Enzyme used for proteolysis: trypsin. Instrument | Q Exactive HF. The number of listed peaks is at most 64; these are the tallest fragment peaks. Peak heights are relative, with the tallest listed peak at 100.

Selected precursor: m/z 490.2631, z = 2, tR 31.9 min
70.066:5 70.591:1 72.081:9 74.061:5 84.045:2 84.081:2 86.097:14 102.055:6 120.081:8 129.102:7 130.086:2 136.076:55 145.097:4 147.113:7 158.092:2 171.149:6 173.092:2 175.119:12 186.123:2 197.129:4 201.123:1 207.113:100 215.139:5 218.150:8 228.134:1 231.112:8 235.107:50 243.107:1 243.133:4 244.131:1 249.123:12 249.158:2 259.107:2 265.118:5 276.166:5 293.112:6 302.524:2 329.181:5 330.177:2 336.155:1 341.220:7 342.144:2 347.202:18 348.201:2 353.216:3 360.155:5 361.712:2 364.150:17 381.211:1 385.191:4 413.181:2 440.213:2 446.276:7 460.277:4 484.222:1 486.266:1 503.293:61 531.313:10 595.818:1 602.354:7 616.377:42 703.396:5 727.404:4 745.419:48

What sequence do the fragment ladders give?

The neutral mass of the precursor (m/z 490.2631, 2+) is 978.512 Da.

From a start of water plus a proton (19.018), the y ions read from the C-terminal end:
y1 175.119: +156.101 = R
y2 276.166: +101.047 = T
y3 347.202: +71.036 = A
y4 446.276: +99.074 = V
y5 503.293: +57.017 = G
y6 616.377: +113.084 = L/I
y7 745.419: +129.042 = E
Remainder from the last y ion to MH+: 234.10 = a gap that could be A + Y, or F + S, or H + P

The b series goes from the N-terminus, and its starting value is a proton (1.007):
b2 235.107: +234.100 = a gap that could be A + Y, or F + S, or H + P
b3 364.150: +129.043 = E

Sequence with mass gaps: [gap 234.100]ELGVATR. L stands for leucine or isoleucine, which have the same mass.

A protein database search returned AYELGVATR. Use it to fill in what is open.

Gap 234.100 -> AY (234.100)
Total: 978.513 Da calculated, 978.512 Da from the precursor.

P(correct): 99%
Assignments: a2 = 207.11 | y5 = 503.29 | imm Y = 136.08 | b2 = 235.11 | y7 = 745.42 | y6 = 616.38 | y3 = 347.20 | b3 = 364.15 | imm L/I = 86.10 | y1 = 175.12 | imm V = 72.08 | y4 = 446.28 | int(LGVA) = 341.22 | int(YE) = 293.11 | imm E = 102.06 | int(GVAT) = 329.18 | int(YE-CO) = 265.12 | imm T = 74.06 | y2 = 276.17 | int(EL-CO) = 215.14 | int(AT-CO) = 145.10 | y7-H2O = 727.40 | int(EL) = 243.13 | y3-NH3 = 330.18 | imm E-H2O = 84.05 | y1-NH3 = 158.09 | int(AT) = 173.09 | a3 = 336.16 | int(GVA) = 228.13 | y5-NH3 = 486.27